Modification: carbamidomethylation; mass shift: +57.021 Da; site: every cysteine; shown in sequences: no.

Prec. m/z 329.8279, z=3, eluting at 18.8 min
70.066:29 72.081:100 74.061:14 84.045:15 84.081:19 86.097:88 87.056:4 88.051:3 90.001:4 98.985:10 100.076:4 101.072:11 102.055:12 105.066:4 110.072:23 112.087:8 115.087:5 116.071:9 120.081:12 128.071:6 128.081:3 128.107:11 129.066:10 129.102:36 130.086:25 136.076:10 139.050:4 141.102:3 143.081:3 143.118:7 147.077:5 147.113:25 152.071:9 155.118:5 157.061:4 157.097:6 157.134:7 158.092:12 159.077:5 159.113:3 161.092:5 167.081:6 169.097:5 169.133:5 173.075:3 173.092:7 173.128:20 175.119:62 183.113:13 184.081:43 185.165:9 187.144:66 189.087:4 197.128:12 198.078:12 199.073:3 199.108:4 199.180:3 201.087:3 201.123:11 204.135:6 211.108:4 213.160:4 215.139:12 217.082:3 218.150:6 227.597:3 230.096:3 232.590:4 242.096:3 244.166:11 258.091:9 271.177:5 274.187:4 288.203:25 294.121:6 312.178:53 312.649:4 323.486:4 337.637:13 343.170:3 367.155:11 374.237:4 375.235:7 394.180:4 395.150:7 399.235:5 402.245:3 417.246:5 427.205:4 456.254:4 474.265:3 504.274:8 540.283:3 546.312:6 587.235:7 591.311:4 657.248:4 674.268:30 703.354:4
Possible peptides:
1. VTLSCDHR (99%)
Molecular formula: C39H66N14O14S; Calculated monoisotopic mass: 986.4604 Da; Precursor error: +1.5 ppm; Intensity explained: 40%; Bonds covered: 6 of 7; Neutral mass: 986.462 Da; Order not fixed by the main ion series: V1-T2
Peak identities: 175.12 [y1] | 312.18 [y2] | 427.21 [y3] | 587.24 [y4] | 294.12 [y4++] | 674.27 [y5] | 337.64 [y5++] | 394.18 [y6++] | 201.12 [b2] | 158.09 [y1-NH3] | 657.25 [y5-NH3] | 183.11 [b2-H2O] | 173.13 [a2] | 72.08 [immonium V] | 74.06 [immonium T] | 86.10 [immonium L/I] | 110.07 [immonium H] | 112.09 [immonium R-NH3]

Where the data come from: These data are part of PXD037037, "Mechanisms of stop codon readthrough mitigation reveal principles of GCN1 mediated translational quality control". Species listed for the study: Caenorhabditis elegans and Homo sapiens. Digestion enzyme: trypsin. Instrument = Q Exactive HF; fragmentation = HCD.